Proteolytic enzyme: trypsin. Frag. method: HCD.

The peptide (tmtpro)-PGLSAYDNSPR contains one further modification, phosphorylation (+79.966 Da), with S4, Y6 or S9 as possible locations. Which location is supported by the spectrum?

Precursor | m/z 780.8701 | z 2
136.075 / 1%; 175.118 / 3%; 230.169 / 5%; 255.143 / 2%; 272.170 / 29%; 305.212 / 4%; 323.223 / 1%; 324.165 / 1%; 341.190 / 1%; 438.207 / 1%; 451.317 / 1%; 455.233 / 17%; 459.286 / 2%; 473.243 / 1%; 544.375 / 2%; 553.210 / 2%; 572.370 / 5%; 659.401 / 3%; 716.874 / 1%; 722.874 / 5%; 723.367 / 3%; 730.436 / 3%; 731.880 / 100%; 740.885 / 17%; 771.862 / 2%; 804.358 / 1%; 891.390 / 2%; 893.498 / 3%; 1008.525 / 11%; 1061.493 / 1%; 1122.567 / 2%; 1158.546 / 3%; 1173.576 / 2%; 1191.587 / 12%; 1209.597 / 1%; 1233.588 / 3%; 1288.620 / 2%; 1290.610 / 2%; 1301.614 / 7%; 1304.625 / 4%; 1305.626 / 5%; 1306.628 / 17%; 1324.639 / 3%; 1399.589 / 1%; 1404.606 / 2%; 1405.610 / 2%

With the modification on S9 there is a fit to b6 at 893.498, b7 at 1008.525 and b8 at 1122.567; with it on Y6 there is not. Localization to S9 is in line with b4 at 659.401, b5 at 730.436 and b7 at 1008.525; localization to S4 is not. With the modification at S9, the peptide reads (tmtpro)-PGLSAYDNS(ph)PR.

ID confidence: 0.99
Assigned peaks:
mz,ion
731.880,precursor-H3PO4(2+)
272.170,y2
455.233,y4-H3PO4
1191.587,b9-H3PO4
1008.525,b7
572.370,b3
305.212,whole tag
175.118,y1
730.436,b5
659.401,b4
893.498,b6
891.390,y8-H3PO4
255.143,y2-NH3
1122.567,b8
459.286,b2
771.862,precursor-H2O(2+)
544.375,a3
553.210,y4
1061.493,y10-H3PO4
804.358,y7-H3PO4
341.190,y3-H3PO4
136.075,imm Y